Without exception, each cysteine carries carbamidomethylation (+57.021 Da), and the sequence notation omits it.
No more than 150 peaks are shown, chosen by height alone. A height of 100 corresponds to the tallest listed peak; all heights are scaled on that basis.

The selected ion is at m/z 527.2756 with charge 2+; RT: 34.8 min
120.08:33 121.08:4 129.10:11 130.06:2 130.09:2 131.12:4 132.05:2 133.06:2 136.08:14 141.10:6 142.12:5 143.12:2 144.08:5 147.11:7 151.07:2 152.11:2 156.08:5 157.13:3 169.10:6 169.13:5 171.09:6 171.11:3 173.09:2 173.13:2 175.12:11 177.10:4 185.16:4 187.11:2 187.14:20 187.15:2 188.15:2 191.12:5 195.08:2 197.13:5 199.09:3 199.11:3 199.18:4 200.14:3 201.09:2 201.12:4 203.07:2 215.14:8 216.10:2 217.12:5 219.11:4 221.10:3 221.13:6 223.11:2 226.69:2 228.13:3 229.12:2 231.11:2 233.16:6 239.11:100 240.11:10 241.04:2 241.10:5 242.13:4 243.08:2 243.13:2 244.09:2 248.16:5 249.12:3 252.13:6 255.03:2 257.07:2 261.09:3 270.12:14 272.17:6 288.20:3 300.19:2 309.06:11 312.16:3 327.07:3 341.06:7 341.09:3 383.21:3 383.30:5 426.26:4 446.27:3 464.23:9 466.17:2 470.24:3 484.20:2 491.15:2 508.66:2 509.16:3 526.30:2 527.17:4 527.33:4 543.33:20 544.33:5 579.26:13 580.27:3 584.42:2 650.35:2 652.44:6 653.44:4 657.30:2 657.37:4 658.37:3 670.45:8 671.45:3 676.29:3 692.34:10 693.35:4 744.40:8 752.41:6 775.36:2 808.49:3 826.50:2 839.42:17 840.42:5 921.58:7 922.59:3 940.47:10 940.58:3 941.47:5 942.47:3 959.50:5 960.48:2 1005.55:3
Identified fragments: [(147.11, "y1 +K"), (248.16, "y2 +T"), (464.23, "y4 +SE"), (579.26, "y5 +D"), (692.34, "y6 +I"), (839.42, "y7 +F"), (940.47, "y8 +T"), (215.14, "b2 +IT"), (129.10, "y1-H2O"), (130.09, "y1-NH3"), (197.13, "b2-H2O"), (187.14, "a2"), (120.08, "imm(F)"), (121.08, "imm(F) isotope"), (188.15, "a2 isotope"), (580.27, "y5 isotope"), (693.35, "y6 isotope"), (840.42, "y7 isotope"), (941.47, "y8 isotope"), (942.47, "y8 2nd isotope")]
Assignment: ITFIDSETK (very strong, 99%)
Formula: C47H76N10O17; Calculated monoisotopic mass: 1052.5390 Da; Precursor error: -2.2 ppm; Intensity explained: 26%; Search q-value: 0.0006; Organism: Homo sapiens

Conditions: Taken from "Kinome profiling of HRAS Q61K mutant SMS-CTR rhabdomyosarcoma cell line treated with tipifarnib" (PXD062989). Sample from Homo sapiens. Sample details: strain: SMS-CTR; material: rhabdomyosarcoma cell line; genotype: HRAS Q61K mutant; extract: multiplexed kinase inhibitor bead enrichment. Protein cleavage by trypsin. The instrument was Q Exactive HF, and the fragmentation method was HCD.